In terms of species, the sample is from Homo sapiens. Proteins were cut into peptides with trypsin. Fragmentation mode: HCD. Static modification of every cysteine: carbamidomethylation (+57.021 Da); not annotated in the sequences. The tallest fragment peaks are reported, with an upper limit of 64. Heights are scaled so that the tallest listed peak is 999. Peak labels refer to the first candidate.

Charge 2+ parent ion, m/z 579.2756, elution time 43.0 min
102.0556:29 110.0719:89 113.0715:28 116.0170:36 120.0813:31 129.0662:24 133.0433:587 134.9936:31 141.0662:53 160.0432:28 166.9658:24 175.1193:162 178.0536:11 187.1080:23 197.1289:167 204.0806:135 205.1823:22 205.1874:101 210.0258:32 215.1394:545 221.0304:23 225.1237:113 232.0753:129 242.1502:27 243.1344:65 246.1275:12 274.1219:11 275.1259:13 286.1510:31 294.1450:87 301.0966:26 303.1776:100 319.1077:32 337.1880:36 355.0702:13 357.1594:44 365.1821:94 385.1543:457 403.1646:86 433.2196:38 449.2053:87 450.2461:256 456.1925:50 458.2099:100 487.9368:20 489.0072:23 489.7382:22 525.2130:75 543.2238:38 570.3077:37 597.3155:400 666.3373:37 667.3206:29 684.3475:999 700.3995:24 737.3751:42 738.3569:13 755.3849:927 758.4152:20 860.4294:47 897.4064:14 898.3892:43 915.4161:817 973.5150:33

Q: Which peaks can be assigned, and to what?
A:
175.12: y(1) +R
303.18: y(2) +Q
450.25: y(3) +F
597.32: y(4) +F
684.35: y(5) +S
755.38: y(6) +A
915.42: y(7) +C
458.21: y(7)²⁺
243.13: b(2) +EL
403.16: b(3) +C
286.15: y(2)-NH3
433.22: y(3)-NH3
666.34: y(5)-H2O
667.32: y(5)-NH3
737.38: y(6)-H2O
738.36: y(6)-NH3
897.41: y(7)-H2O
898.39: y(7)-NH3
449.21: y(7)-H2O²⁺
225.12: b(2)-H2O
385.15: b(3)-H2O
456.19: b(4)-H2O
543.22: b(5)-H2O
102.06: a(1)
215.14: a(2)
204.08: int(CA-CO)
232.08: int(CA)
246.13: int(LC-CO)
274.12: int(LC)
301.10: int(CAS-H2O)
319.11: int(CAS)
120.08: imm. F
133.04: imm. C(cam)

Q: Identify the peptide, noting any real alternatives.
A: ELCASFFQR (99%)

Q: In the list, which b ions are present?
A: b2 and b3.